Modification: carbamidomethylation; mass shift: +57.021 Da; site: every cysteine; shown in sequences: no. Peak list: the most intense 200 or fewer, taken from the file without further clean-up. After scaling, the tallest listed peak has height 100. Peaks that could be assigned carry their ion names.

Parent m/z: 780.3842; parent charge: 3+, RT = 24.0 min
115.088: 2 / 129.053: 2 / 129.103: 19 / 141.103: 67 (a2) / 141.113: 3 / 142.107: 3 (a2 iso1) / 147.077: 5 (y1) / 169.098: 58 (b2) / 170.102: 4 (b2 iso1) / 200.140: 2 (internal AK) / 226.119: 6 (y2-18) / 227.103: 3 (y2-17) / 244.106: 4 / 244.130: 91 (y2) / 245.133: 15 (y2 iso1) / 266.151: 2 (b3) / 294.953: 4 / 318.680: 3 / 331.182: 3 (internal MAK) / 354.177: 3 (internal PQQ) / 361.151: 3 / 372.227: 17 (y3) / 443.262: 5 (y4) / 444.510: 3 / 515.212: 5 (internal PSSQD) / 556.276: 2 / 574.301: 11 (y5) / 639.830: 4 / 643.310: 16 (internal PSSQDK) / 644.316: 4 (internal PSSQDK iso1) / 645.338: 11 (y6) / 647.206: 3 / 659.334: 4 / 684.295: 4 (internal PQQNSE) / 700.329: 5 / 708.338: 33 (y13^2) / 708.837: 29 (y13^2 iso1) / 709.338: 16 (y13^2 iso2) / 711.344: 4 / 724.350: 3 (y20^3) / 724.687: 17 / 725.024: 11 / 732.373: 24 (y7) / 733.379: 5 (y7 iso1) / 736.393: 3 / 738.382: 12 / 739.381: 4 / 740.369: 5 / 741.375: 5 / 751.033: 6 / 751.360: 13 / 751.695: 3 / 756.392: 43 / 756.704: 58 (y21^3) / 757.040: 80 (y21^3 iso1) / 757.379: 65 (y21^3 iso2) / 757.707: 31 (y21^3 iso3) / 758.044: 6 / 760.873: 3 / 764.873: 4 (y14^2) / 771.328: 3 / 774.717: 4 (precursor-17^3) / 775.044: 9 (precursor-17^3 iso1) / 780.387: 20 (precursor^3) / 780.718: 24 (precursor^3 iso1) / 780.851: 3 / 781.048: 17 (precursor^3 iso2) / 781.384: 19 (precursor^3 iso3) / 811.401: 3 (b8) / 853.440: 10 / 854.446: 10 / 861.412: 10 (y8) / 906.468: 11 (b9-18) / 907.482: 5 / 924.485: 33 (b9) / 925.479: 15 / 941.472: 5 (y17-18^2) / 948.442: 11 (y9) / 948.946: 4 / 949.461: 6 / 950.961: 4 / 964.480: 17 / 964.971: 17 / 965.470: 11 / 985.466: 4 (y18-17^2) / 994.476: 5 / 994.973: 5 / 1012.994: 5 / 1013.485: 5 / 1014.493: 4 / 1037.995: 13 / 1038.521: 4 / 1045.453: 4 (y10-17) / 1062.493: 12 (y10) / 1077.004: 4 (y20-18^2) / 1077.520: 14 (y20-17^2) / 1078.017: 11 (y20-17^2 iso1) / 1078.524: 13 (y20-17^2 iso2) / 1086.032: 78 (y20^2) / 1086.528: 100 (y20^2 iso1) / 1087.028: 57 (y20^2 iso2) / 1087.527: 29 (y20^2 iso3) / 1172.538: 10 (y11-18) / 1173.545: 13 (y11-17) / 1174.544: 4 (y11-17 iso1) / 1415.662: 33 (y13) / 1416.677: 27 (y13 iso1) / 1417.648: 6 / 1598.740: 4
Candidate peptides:
#1 APPSSQDKIPQQNSESAMAKPQ, 99%
Modified residues: none
Molecular formula: C97H159N29O36S
Mass error: +3.6 ppm
Intensity explained: 78%
Protein match: Polyadenylate-binding protein-interacting protein 1 (PAIP1, Q9H074)
Residues: 96-117
Stretches of unproven order: S4-K8, P10-Q12

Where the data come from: The sample was sourced from Homo sapiens. Fragmented by HCD.